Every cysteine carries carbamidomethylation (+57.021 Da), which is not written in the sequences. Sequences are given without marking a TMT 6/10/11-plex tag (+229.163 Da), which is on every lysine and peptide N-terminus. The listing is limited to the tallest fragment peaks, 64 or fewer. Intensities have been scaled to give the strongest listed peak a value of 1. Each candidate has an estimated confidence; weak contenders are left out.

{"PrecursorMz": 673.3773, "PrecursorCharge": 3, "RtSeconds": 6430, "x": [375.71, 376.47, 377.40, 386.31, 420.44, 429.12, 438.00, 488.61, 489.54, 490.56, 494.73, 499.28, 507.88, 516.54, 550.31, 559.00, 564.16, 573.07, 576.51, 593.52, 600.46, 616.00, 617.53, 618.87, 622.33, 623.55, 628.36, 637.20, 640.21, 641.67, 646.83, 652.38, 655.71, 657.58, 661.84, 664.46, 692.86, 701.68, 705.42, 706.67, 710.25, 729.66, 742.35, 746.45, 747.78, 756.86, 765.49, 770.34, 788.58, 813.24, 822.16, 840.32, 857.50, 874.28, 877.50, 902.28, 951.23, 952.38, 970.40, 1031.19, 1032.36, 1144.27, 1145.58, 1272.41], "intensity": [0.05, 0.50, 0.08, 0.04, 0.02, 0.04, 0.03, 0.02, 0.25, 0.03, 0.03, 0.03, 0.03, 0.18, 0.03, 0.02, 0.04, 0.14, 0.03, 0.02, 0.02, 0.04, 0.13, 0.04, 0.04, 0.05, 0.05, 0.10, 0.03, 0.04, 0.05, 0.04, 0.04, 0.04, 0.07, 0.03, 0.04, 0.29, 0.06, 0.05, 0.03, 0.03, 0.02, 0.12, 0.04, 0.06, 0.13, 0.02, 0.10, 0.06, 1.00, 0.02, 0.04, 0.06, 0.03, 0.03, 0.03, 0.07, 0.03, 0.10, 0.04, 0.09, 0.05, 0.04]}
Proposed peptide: QDTTLNELQEQLK
Chance of being right: 0.99
Other candidates: none
Formula: C81[13C]8H150N20[15N]2O30
Theoretical neutral mass: 2017.1097 Da
Mass error: +0.2 ppm
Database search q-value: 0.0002
Taxon: Homo sapiens
Neutral mass: 2017.110 Da
Residues whose order the peaks leave open: Q1-L5
Assigned peaks:
- y1, 376.47
- y1 isotope, 377.40
- y2, 489.54
- y2 isotope, 490.56
- b7++, 516.54
- y7++, 559.00
- b8++, 573.07
- y3-NH3, 600.46
- y8++, 616.00
- y3, 617.53
- b9++, 637.20
- b10++, 701.68
- y4, 746.45
- b11++, 765.49
- b5, 788.58
- b12++, 822.16

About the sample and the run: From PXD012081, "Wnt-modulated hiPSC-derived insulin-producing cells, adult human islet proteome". Sample from Homo sapiens. Recorded for this sample: run type: fraction series; material: hiPSC-derived pancreatic endocrine cells and adult pancreatic islets (mixed in TMT pool); extract: basic pH reversed-phase peptide fraction. Digestion of the proteins employed trypsin. Instrument and fragmentation method: Orbitrap Fusion, CID. Fragment masses are of low resolution, good to about 0.5 m/z.